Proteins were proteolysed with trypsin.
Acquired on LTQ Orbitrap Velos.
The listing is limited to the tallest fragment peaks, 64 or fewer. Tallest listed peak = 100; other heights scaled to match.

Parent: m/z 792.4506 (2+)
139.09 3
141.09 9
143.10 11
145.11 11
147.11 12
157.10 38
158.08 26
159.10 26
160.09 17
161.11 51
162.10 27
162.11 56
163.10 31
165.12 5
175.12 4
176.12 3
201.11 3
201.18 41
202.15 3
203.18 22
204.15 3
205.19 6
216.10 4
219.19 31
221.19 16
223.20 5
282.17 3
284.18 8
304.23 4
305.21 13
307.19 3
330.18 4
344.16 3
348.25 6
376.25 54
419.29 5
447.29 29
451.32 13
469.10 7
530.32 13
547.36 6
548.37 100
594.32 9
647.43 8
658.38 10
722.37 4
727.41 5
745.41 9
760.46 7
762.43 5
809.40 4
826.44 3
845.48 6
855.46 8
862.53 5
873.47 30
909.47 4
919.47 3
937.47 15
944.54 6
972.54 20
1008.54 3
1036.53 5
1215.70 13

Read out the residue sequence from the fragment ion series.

The neutral mass is 1582.887 Da for the 2+ precursor at m/z 792.4506.

y series, C-terminal residue first, counted from water plus a proton (19.018):
y1 451.32: +432.30 = K(+304.21)
y2 548.37: +97.05 = P
y3 647.43: +99.06 = V
y5 862.53: +215.10 = possibly N + T, or Q + S
Taking the last y ion from MH+ leaves 721.36 = a gap that this step does not resolve

b series read N-terminus first; origin at a proton (1.007):
b1 376.25: +375.24 = A with the terminal +304.21
b2 447.29: +71.04 = A
b3 594.32: +147.03 = M(+15.99)
b4 722.37: +128.05 = Q
b5 809.40: +87.03 = S
b6 937.47: +128.07 = Q
b7 1036.53: +99.06 = V
Between the last b ion and the whole peptide (MH+ - H2O): 529.35 = possibly K(+304.21) + P

Spectrum assigned to (+304.21)-AAM(+15.99)QSQVPK(+304.21) (calc. 1582.896 Da).

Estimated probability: 0.99
Fragment matches:
305.21: tag ion
344.16: internal QSQ
348.25: a1
376.25: b1
419.29: a2
447.29: b2
451.32: y1
530.32: b3-CH4SO
548.37: y2
594.32: b3
647.43: y3
658.38: b4-CH4SO
722.37: b4
745.41: b5-CH4SO
760.46: p-CH4SO²⁺
809.40: b5
862.53: y5
873.47: b6-CH4SO
909.47: a6
919.47: b6-H2O
937.47: b6
972.54: b7-CH4SO
1008.54: a7
1036.53: b7